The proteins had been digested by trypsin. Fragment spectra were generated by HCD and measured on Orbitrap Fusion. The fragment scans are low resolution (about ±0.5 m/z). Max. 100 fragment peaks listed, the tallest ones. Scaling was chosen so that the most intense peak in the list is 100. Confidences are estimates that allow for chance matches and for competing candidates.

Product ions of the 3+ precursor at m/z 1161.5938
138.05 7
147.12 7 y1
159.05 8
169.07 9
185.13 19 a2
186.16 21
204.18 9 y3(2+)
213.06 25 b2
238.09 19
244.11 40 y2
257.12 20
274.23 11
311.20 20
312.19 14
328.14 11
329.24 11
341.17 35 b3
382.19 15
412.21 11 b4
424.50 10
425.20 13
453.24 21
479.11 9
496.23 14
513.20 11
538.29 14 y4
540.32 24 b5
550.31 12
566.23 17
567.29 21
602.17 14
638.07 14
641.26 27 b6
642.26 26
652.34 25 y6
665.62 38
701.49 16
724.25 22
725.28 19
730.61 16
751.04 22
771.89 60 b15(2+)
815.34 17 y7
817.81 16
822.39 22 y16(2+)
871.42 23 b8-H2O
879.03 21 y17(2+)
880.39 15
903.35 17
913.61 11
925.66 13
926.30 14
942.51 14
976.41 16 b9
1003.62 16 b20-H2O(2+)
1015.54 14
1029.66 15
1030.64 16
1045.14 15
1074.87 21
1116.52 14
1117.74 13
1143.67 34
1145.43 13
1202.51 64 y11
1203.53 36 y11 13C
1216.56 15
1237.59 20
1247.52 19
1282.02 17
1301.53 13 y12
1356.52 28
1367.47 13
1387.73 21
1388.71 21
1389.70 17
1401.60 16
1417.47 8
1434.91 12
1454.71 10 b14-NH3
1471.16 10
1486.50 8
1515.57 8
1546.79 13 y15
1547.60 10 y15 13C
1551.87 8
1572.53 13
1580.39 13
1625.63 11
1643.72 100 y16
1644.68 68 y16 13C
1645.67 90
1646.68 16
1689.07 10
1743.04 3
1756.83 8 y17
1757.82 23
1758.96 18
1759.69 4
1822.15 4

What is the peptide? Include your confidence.
1) VIQAQTTFSANPVNAAILPSASVSTAQYGGMYPK (99%)

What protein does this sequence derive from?
Sdcbp protein (sdcbp.S, Q7ZYM5), residues 15 to 48.